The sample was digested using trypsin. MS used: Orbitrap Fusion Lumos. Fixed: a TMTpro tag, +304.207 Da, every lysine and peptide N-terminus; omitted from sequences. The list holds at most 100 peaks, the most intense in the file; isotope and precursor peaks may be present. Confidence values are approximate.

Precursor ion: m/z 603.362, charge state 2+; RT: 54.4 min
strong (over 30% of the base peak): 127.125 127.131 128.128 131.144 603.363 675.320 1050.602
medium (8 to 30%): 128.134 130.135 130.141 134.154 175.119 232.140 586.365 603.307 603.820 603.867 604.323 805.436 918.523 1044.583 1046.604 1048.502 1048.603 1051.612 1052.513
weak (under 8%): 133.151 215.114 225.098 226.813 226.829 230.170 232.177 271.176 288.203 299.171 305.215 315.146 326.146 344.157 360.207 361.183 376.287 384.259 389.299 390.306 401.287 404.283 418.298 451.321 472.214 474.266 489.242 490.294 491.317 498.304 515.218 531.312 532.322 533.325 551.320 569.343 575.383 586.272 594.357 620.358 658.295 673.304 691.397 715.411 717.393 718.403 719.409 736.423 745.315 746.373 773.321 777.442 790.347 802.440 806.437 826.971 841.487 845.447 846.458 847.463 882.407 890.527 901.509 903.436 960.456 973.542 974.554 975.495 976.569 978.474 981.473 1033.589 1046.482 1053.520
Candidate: VSEANLIR 0.99
Elemental formula: C46[13C]7H93N13[15N]2O16; Bonds covered: 7 of 7; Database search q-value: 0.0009; Neutral mass: 1204.709 Da
Explained peaks:
  175.12 y1
  288.20 y2
  401.29 y3
  586.37 y5
  715.41 y6
  802.44 y7
  404.28 b1
  491.32 b2
  620.36 b3
  691.40 b4
  805.44 b5
  918.52 b6
  271.18 y2-NH3
  384.26 y3-NH3
  498.30 y4-NH3
  569.34 y5-NH3
  376.29 a1
  777.44 a5
  890.53 a6
  594.36 p-H2O 2+
  603.36 p 2+
  299.17 int(ANL)
  305.22 cleaved tag
  127.13 reporter
  127.13 reporter
  128.13 reporter
  128.13 reporter
  130.14 reporter
  130.14 reporter
  131.14 reporter
  133.15 reporter
  134.15 reporter
  603.87 p 2+ M+1
  806.44 b5 M+1
Probable co-eluting peptide: IDWQEGR [z=2] - y2 232.14, y3 361.18, y4 489.24, b2 533.33, y5 675.32, b3 719.41, y6 790.35, b4 847.46